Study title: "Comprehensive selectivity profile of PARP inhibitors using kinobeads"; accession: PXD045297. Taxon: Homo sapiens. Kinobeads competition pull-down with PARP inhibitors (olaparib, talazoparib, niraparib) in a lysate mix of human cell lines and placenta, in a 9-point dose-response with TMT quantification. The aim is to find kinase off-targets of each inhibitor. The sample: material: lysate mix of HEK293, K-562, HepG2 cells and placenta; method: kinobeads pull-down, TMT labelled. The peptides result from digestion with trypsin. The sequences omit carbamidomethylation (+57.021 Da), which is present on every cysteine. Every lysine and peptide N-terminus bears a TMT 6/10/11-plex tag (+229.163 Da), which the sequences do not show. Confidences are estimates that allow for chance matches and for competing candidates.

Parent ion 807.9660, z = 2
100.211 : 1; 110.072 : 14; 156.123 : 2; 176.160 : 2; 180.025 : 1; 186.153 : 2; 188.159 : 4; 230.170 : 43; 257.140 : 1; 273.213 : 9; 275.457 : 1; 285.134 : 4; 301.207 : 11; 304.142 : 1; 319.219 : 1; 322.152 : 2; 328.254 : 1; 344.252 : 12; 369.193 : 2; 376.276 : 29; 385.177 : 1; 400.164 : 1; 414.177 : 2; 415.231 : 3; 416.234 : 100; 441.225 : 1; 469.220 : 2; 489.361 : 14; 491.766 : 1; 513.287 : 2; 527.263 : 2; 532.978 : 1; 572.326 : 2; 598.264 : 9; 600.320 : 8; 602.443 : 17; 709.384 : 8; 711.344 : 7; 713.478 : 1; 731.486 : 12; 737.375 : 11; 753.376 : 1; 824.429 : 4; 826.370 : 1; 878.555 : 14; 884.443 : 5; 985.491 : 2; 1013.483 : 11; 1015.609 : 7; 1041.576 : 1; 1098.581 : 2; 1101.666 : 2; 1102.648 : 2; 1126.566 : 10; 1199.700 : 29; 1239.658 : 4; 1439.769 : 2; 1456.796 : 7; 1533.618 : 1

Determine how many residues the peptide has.
10 amino acid residues.

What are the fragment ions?
110.072 is Imm-H; 230.170 is tag ion; 257.140 is int. HF-CO; 273.213 is a1; 285.134 is int. HF; 301.207 is b1; 304.142 is int. PSH-H2O; 322.152 is int. PSH; 369.193 is b5++; 376.276 is y1; 414.177 is int. HFE; 416.234 is b2; 469.220 is int. PSHF; 489.361 is y2; 513.287 is b3; 527.263 is int. HFEL; 572.326 is a4; 598.264 is int. PSHFE; 600.320 is b4; 602.443 is y3; 709.384 is a5; 711.344 is int. PSHFEL; 713.478 is y4-H2O; 731.486 is y4; 737.375 is b5; 878.555 is y5; 884.443 is b6; 985.491 is a7; 1013.483 is b7; 1015.609 is y6; 1098.581 is a8; 1102.648 is y7; 1126.566 is b8; 1199.700 is y8; 1239.658 is b9

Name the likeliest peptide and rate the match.
  ADPSHFELLK	0.99

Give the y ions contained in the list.
y1, y2, y3, y4, y5, y6, y7 and y8.

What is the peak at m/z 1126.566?
Assignment for m/z 1126.566: b8, i.e. the first 8 residues (ADPSHFEL), charge 1+.

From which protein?
Ribosomal protein S6 kinase alpha-1 (RPS6KA1, Q15418), residues 57 to 66.